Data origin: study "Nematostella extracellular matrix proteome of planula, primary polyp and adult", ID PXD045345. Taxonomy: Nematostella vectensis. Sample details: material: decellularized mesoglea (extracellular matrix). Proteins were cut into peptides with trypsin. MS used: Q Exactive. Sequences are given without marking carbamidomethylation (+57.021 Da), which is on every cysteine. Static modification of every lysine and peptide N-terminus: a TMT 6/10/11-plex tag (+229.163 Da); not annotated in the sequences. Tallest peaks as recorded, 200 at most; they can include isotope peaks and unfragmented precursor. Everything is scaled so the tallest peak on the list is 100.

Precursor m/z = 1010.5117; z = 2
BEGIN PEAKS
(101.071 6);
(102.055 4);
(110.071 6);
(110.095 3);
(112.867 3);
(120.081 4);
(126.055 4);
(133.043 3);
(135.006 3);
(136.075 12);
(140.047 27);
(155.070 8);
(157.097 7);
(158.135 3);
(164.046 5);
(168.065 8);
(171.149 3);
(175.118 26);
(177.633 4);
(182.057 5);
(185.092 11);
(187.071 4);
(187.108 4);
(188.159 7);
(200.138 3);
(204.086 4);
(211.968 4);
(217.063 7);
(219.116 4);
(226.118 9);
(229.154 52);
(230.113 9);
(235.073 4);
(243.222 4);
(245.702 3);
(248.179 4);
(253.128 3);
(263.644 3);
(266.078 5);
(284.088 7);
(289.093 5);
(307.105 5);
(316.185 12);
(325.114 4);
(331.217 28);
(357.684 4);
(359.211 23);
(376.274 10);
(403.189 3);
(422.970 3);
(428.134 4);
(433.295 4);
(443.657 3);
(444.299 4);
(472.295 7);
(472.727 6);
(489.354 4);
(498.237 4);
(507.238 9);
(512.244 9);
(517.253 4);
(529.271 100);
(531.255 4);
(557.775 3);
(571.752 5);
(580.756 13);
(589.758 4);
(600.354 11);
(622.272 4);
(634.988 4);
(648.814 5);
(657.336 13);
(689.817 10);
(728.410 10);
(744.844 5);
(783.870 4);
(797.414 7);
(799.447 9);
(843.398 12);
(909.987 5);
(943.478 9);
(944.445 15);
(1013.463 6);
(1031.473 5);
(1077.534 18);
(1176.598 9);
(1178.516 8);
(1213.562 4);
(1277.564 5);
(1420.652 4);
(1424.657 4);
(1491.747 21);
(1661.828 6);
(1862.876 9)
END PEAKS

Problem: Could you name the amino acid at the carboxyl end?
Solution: The residue is arginine (R).

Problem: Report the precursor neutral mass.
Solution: Taking the proton mass 1.00728 off the m/z and then multiplying by 2 gives 2019.009 Da.

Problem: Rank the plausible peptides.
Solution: EIQQAYDVLSDPQER
Confidence: very strong

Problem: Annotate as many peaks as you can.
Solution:
ion	m/z
y1	175.12
y4	529.27
y8	943.48
y12	1420.65
b1	359.21
b2	472.30
b3	600.35
b4	728.41
b5	799.45
b7	1077.53
b8	1176.60
b11	1491.75
y4-NH3	512.24
a1	331.22
a2	444.30
Q immonium	101.07
E immonium	102.06
Y immonium	136.08